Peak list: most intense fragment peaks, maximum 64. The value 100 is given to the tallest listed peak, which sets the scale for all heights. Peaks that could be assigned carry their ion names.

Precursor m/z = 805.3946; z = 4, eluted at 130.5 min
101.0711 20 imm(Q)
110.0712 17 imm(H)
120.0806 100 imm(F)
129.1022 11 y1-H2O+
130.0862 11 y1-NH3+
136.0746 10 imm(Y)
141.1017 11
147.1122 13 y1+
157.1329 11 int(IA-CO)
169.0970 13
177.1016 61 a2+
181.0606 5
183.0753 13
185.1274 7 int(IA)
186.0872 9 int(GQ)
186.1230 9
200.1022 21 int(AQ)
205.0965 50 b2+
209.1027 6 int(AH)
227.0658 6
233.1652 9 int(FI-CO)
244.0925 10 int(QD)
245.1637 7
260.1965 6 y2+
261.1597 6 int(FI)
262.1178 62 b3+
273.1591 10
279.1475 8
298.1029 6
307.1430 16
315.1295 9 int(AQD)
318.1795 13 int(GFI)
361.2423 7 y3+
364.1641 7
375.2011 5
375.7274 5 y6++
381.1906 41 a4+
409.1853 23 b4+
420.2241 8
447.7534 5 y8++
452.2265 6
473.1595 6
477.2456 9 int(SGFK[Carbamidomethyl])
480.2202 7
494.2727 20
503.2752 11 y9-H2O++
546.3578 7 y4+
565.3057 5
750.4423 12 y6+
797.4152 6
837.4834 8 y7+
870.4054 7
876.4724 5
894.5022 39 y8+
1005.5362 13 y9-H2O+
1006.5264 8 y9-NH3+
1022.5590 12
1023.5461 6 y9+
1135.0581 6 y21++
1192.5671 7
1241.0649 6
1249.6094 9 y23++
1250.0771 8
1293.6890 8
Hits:
1. GFGFIAQDNGGQDVFAHYSAIEGSGFK[Carbamidomethyl]TLK | 40%

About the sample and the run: The proteins were cleaved with trypsin. Acquired on Q Exactive with HCD.